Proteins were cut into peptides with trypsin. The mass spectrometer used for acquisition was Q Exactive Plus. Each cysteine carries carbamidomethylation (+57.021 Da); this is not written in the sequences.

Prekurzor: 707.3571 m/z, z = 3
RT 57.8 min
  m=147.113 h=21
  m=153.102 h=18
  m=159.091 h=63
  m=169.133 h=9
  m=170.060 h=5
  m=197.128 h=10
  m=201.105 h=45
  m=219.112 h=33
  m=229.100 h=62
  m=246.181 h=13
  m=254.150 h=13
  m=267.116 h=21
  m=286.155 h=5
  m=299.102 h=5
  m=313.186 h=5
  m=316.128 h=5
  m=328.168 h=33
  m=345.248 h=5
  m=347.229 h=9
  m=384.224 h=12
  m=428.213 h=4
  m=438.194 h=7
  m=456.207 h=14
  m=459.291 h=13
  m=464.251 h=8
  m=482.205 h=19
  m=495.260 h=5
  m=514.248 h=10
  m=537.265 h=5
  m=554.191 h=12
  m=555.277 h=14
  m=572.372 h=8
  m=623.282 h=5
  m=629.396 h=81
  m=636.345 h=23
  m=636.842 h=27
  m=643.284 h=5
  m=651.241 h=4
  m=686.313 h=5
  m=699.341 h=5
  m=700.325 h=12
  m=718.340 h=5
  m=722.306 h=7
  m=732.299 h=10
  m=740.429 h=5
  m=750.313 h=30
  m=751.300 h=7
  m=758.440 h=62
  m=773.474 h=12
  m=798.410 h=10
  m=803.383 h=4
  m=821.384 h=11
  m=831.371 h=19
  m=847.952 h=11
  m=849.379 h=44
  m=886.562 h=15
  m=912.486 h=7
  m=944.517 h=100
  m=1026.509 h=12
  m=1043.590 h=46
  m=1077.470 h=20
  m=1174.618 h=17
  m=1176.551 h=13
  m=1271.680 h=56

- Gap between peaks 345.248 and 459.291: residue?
  Taking the difference yields 114.043, in agreement with asparagine (N), residue mass 114.043.

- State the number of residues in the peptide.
  Residue count: 19.

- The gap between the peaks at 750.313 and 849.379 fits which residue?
  For a gap of 99.066, the match is valine (V), with residue mass 99.068.

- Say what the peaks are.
  - 147.11: y1 +K
- 246.18: y2 +V
- 345.25: y3 +V
- 459.29: y4 +N
- 572.37: y5 +L
- 629.40: y6 +G
- 758.44: y7 +E
- 944.52: y8 +W
- 1043.59: y9 +V
- 1174.62: y10 +M
- 1271.68: y11 +P
- 636.35: y11^2
- 554.19: b5
- 651.24: b6 +P
- 750.31: b7 +V
- 849.38: b8 +V
- 1077.47: b10 +PM
- 1176.55: b11 +V
- 740.43: y7-H2O
- 464.25: y8-NH3^2
- 732.30: b7-H2O
- 831.37: b8-H2O
- 267.12: a2
- 821.38: a8
- 169.13: PV-CO internal
- 197.13: PV internal
- 201.11: PM-CO internal
- 229.10: PM internal
- 254.15: GPV internal
- 286.16: VW internal
- 313.19: NVV internal
- 316.13: WE internal
- 328.17: VPM internal
- 384.22: GLNV internal
- 514.25: PMVW internal
- 159.09: Imm-W
- 636.84: y11^2 isotope

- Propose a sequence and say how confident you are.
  {"YMN[Deamidated]SGPVVPMVWEGLNVVK": "90%"}

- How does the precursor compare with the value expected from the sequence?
  The calculated m/z equals 707.3567; accordingly, the error equals +0.6 ppm.

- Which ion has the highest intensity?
  The peak at m/z 944.517 belongs to y8, i.e. the last 8 residues (WEGLNVVK), charge 1+.